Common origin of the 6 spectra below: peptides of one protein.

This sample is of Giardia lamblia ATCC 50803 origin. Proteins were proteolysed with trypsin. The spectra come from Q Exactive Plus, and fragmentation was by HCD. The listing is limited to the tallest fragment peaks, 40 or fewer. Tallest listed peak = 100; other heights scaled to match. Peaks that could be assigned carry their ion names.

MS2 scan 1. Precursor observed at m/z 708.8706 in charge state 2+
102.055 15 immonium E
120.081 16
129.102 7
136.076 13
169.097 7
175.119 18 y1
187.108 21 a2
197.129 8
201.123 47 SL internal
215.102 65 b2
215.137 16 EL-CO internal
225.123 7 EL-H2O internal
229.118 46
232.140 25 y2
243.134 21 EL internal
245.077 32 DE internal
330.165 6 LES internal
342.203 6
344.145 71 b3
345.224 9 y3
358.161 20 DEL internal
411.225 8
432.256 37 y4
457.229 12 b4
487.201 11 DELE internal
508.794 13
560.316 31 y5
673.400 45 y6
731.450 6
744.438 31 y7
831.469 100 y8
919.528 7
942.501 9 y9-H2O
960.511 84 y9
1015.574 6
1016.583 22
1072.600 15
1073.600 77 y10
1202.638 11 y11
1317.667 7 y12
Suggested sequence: VDELESALQSLGR, 99%

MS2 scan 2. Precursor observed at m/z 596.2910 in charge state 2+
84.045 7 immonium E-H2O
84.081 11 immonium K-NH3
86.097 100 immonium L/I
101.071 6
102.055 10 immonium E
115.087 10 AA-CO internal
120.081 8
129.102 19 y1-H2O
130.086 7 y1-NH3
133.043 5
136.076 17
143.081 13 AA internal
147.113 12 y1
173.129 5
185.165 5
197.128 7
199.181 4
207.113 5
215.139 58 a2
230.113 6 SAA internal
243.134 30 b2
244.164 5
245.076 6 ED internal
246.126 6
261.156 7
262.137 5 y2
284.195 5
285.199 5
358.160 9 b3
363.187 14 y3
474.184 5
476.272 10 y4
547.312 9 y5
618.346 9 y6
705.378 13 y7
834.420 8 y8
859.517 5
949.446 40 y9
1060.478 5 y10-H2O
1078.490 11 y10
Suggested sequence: LEDESAALTDK, 99%

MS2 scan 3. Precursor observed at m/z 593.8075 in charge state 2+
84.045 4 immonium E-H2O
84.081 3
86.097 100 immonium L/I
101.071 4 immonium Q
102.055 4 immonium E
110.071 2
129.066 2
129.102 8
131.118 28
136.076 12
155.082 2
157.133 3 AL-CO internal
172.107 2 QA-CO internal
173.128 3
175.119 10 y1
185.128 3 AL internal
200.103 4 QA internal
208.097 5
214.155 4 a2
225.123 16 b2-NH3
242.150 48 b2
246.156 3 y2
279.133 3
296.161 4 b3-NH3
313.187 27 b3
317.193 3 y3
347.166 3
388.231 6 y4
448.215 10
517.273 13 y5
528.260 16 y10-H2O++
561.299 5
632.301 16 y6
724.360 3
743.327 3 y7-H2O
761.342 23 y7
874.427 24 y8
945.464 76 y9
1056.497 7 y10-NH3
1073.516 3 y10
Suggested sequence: IQALEDEAAAR, 99%

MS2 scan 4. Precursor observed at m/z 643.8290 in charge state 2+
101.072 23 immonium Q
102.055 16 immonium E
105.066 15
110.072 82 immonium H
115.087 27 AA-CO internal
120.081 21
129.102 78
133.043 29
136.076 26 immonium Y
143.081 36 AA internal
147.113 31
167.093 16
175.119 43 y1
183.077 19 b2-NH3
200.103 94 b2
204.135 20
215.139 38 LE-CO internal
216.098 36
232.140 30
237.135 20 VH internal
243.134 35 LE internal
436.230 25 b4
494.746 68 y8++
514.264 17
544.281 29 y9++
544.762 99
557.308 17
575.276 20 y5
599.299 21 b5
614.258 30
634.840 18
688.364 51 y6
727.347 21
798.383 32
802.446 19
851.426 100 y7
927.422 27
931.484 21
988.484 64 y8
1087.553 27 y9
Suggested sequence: AQVHYLEEAAR, 99%

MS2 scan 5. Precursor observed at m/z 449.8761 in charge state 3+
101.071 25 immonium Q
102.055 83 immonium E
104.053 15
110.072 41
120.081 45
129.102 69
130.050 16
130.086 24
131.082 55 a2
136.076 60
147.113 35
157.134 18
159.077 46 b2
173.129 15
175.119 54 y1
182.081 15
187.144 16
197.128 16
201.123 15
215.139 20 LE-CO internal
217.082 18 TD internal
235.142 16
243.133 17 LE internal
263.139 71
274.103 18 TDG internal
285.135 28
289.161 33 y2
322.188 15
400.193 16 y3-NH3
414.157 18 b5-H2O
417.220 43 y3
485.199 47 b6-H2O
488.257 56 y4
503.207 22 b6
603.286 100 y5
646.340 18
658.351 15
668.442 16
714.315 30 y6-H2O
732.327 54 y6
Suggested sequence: SATDGALEDAQNR, 99%

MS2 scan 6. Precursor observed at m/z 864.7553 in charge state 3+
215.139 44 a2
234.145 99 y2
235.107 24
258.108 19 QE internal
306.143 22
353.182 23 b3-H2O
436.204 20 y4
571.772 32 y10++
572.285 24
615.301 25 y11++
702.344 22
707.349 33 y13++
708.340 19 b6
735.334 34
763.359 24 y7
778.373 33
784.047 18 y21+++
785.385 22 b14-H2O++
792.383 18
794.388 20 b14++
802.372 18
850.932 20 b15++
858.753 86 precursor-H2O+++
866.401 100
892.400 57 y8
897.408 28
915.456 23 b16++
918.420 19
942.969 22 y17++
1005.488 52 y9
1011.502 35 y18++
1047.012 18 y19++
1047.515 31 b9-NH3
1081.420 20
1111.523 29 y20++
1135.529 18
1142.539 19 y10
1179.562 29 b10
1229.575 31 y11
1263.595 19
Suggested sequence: ELQEAHDKIDALSHLEQQASDSK, 99%

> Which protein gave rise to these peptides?
Axoneme-associated protein GASP-180 (GL50803_0013475, A0A644F9I4, Giardia intestinalis).